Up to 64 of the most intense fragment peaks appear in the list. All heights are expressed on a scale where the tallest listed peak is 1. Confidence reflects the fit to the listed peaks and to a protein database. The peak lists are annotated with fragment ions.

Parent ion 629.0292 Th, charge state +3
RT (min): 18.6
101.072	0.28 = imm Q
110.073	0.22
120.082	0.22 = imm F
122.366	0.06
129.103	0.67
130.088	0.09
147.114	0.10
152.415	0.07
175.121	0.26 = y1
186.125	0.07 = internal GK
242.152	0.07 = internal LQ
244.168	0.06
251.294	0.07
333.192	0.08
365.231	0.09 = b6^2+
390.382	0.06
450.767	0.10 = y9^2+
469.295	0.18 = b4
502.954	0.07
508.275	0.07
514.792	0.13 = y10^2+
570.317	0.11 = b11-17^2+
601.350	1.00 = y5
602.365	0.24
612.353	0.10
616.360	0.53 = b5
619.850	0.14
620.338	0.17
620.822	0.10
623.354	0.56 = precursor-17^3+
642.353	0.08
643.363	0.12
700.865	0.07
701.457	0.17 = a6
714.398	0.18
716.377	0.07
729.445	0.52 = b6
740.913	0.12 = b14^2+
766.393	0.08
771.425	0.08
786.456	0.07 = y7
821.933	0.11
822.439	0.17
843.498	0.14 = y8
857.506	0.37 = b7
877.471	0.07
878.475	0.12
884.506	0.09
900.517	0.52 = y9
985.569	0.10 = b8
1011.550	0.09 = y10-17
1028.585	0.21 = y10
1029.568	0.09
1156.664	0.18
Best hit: RLQAFIQQGGGKPVMVR
Conf.: high, 99%
Elemental formula: C83H141N27O21S; Theoretical neutral mass: 1884.0516 Da; Error: +7.5 ppm; Share of listed intensity explained: 61%; Bond coverage: 10 of 16; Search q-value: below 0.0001; From protein: N-acetylmuramoyl-L-alanine amidase (DEACI_0841, A0A8S0W6V9); Protein positions: 77-93; Organism: Acididesulfobacillus acetoxydans

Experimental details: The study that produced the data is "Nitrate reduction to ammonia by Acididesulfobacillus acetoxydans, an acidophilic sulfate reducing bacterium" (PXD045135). The sample was sourced from Acididesulfobacillus acetoxydans. Digestion was done with trypsin. For these measurements the instrument was Orbitrap Exploris 480 and fragmentation was done by HCD.